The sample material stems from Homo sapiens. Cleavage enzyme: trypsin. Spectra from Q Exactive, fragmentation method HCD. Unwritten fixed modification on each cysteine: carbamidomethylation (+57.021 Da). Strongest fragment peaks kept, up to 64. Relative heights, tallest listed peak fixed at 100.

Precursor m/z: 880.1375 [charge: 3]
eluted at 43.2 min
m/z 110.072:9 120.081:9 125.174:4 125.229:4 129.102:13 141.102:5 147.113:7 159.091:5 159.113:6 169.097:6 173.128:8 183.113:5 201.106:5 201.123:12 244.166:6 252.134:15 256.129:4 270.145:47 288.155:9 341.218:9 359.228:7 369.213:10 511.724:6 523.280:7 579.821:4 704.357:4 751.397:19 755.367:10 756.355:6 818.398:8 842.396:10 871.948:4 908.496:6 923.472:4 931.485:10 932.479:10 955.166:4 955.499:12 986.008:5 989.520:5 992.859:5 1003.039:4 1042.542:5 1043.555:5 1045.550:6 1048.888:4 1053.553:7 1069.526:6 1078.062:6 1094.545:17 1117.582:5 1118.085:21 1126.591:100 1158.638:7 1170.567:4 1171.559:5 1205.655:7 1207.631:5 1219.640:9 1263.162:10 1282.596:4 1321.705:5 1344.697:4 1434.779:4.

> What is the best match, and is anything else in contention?
ISSVPAINNRLEHLYLNNNSIEK
P(correct): 99%
Alternatives: none

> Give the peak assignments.
imm(H) 110.072, y1-H2O 129.102, internal-PA-CO 141.102, y1 147.113, internal-PA 169.097, a2 173.128, b2-H2O 183.113, b2 201.123, b3-H2O 270.145, b3 288.155, b4-H2O 369.213, y6 704.357, y7 818.398, y8 931.485, y16 2+ 986.008, y17 2+ 1042.542, y18 2+ 1078.062, y9 1094.545, y19-H2O 2+ 1117.582, y19-NH3 2+ 1118.085, y19 2+ 1126.591, y10 1207.631, y21 2+ 1219.640, y22 2+ 1263.162, y11 1344.697

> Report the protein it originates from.
Prolargin (PRELP, P51888), residues 303 to 325.

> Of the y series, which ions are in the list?
y1, y6, y7, y8, y9, y10, y11, y16, y17, y18, y19, y21 and y22.